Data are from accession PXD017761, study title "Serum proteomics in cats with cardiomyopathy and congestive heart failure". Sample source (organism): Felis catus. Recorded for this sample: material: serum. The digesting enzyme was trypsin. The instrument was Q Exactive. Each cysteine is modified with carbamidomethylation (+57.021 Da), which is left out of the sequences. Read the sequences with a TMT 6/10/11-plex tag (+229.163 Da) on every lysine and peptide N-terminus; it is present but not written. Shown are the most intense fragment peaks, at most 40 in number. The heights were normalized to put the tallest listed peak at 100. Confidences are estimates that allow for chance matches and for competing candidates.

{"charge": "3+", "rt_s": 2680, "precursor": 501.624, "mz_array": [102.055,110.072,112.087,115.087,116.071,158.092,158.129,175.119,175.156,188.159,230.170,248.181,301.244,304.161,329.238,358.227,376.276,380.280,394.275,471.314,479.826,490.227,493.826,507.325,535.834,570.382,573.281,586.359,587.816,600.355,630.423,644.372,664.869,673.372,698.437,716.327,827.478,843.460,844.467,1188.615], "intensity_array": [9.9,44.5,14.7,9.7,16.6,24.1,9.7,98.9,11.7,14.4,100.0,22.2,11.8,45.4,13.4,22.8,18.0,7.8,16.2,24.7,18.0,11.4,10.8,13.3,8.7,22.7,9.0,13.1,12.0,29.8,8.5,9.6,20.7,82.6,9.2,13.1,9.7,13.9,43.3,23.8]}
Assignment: VTKPEGEER, 99%
Modifications: only the fixed ones
Calculated mass: 1501.8506 Da
Share of listed intensity explained: 46%
Bonds covered: 6 of 8
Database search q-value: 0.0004
Taxon: Felis catus
Observed mass: 1501.850 Da
Peptide ends: one end was not made by the enzyme
Fragment assignments:
y1	175.119
y2	304.161
y4	490.227
y6	716.327
y8++	587.816
b1	329.238
b3++	394.275
b5++	507.325
b6++	535.834
b7++	600.355
y1-NH3	158.092
a1	301.244
Imm-E	102.055
Imm-R-NH3	112.087
intact tag	230.170